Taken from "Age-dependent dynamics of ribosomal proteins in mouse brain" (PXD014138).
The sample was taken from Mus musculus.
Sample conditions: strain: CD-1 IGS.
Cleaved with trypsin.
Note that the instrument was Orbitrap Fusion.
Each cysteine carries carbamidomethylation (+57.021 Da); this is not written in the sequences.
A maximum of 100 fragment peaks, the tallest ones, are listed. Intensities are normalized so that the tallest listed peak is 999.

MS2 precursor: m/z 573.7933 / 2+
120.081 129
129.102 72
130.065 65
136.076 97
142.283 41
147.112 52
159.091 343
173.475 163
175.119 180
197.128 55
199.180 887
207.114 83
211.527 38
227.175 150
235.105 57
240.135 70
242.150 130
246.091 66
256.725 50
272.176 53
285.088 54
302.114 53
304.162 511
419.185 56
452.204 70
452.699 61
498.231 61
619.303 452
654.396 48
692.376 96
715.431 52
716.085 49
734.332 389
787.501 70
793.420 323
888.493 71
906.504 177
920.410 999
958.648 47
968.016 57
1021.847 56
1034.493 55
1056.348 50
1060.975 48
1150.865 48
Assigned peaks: 175.12: y1, 304.16: y2, 419.19: y3, 619.30: y5, 734.33: y6, 920.41: y7, 227.18: b2, 199.18: a2, 302.11: WD internal, 159.09: imm(W)
Match: LIWDSLDER
How sure: 0.99
Competing matches: none found
Elemental formula: C51H79N13O17; Monoisotopic mass: 1145.5717 Da; Intensity explained: 60%; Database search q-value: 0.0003; Measured neutral mass: 1145.572 Da; Residues whose order the peaks leave open: S5-L6